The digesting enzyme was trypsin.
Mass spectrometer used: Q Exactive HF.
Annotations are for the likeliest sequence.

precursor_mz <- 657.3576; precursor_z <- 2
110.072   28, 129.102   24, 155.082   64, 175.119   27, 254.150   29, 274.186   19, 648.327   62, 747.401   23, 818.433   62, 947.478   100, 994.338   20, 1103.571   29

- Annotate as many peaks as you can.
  [(175.119, "y1"), (274.186, "y2"), (648.327, "y6"), (747.401, "y7"), (818.433, "y8"), (947.478, "y9"), (1103.571, "y11"), (155.082, "int(PG)"), (254.150, "int(PGV)")]

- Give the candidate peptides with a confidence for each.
  IPGVEAVSTGEVR
Estimated probability: 0.99

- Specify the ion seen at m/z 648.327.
  The peak at m/z 648.327 is y6: the last 6 residues (STGEVR), charge 1+.

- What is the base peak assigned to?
  That's y9 at m/z 947.478, in other words the last 9 residues (EAVSTGEVR), charge 1+.

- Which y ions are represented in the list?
  y1, y2, y6, y7, y8, y9 and y11.